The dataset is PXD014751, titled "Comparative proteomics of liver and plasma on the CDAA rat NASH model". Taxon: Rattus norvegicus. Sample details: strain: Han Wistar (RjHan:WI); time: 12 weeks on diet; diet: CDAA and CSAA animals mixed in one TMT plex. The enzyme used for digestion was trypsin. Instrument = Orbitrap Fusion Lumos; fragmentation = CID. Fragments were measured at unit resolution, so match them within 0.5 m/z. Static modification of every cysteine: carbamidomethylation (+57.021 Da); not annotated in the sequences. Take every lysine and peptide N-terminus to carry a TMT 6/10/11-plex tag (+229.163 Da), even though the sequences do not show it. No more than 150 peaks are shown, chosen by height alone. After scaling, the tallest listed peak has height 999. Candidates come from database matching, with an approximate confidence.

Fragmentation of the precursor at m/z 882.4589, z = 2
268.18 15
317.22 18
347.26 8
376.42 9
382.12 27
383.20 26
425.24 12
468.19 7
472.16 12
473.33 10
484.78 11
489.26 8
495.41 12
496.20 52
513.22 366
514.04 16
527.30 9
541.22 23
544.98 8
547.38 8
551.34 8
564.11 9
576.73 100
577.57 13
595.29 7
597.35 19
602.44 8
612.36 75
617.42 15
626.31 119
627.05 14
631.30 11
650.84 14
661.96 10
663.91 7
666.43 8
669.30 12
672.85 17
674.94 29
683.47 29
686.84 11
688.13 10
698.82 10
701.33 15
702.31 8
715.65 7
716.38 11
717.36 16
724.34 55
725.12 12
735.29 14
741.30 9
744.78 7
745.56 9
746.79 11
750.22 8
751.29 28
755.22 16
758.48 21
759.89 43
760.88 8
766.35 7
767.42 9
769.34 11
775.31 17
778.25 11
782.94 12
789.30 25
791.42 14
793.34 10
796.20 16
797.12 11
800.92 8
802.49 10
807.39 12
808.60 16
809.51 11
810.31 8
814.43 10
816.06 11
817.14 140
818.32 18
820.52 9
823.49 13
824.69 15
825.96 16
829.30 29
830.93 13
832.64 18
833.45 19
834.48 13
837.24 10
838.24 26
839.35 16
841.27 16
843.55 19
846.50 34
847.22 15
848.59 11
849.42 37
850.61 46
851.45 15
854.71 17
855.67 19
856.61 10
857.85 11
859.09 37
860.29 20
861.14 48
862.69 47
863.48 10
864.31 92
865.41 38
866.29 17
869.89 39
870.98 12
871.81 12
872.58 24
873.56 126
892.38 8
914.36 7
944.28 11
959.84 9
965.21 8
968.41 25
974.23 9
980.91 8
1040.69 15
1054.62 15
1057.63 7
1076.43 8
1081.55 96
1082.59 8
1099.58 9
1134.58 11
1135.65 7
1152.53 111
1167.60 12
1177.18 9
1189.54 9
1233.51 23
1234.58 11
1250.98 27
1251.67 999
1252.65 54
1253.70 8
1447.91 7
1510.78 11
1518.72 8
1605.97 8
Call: DHDNQEIAVPVANL
Certainty: 99%
Modified residues: only the fixed ones
Error: -1.1 ppm
Explained intensity: 56%
Backbone bonds with an ion: 8 of 13
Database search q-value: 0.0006
Measured neutral mass: 1762.903 Da
Residues the ladder does not order: D1-E6
Annotated peaks:
* 1251.67 = b9
* 513.22 = y5
* 817.14 = b13++
* 873.56 = precursor-H2O++
* 626.31 = b9++
* 1152.53 = b8
* 576.73 = b8++
* 1081.55 = b7
* 612.36 = y6
* 724.34 = b11++
* 1252.65 = b9 isotope
* 496.20 = y5-NH3
* 759.89 = b12++
* 674.94 = b10++
* 683.47 = y7
* 968.41 = b6
* 1233.51 = b9-H2O
* 514.04 = y5 isotope
* 1082.59 = b7 isotope